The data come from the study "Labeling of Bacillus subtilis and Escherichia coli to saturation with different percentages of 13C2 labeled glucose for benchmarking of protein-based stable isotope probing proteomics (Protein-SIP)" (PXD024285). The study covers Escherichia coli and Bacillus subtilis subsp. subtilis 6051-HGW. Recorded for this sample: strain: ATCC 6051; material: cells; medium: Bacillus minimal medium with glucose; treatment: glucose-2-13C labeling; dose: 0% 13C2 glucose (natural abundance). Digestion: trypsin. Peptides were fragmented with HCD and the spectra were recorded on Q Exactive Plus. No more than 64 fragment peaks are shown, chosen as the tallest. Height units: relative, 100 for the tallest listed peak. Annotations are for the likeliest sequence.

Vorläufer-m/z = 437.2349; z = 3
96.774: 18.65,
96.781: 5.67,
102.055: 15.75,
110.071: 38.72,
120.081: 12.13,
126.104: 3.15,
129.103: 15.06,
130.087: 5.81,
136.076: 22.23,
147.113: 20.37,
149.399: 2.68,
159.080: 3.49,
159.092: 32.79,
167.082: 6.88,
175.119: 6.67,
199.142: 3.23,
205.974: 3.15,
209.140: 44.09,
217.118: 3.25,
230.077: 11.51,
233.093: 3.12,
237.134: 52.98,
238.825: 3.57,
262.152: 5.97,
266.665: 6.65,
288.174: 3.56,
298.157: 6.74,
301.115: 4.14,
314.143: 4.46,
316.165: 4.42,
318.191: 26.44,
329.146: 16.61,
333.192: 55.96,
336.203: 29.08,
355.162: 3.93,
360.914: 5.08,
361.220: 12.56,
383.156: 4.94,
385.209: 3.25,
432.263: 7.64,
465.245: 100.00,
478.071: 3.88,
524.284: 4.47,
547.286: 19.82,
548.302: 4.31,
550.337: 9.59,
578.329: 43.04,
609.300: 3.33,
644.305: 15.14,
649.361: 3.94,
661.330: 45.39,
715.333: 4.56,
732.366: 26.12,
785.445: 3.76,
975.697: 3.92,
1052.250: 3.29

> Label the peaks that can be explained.
102.055 [imm E]; 110.071 [imm H]; 129.103 [y1-H2O]; 130.087 [y1-NH3]; 147.113 [y1]; 159.092 [imm W]; 199.142 [VV internal]; 209.140 [a2]; 230.077 [ND internal]; 237.134 [b2]; 301.115 [AND internal]; 316.165 [y2-NH3]; 318.191 [b3-H2O]; 329.146 [NDV internal]; 333.192 [y2]; 336.203 [b3]; 432.263 [y3]; 465.245 [b4]; 547.286 [y4]; 550.337 [a5]; 578.329 [b5]; 644.305 [y5-NH3]; 649.361 [b6]; 661.330 [y5]; 732.366 [y6]

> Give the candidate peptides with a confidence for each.
HVVEIANDVWK
Estimated confidence: secure, 99%
Also possible: none close